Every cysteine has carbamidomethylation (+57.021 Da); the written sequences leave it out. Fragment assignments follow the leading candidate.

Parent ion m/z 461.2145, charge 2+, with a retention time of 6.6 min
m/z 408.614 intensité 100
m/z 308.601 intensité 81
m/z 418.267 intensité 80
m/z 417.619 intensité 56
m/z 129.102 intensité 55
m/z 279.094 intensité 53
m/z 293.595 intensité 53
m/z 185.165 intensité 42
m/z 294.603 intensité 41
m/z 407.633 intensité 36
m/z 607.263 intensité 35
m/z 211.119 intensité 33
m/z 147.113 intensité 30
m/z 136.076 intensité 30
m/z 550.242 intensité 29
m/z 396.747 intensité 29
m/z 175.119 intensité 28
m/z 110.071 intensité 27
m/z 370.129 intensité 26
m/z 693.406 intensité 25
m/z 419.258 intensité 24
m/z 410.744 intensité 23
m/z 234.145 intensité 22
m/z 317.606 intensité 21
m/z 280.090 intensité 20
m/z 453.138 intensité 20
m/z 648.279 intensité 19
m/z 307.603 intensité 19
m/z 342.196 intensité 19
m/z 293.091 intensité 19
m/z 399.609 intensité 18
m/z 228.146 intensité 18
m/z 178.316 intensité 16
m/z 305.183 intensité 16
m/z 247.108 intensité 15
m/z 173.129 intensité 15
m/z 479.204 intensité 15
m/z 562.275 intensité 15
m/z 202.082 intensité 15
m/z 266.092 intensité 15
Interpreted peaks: 175.119 (y1), 202.082 (b3), 479.204 (y4), 550.242 (y5), 607.263 (y6)
Top candidate: SGGLGAGSCR (0.90)
Theoretical neutral mass: 920.4134 Da; Matched intensity: 10%; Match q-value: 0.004; Source protein: Keratin, type I cytoskeletal 17 (KRT17, Q04695); Observed mass: 920.414 Da; Specificity: one end was not made by the enzyme; Stretches of unproven order: S1-G3, G7-C9

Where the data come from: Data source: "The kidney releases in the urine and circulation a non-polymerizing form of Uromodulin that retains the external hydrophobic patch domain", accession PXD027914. The sample comes from Homo sapiens. The sample: method: Orbitrap Fusion Lumos, trypsin digest, EThcD. Protease for the digest: trypsin. Peptides were fragmented with HCD.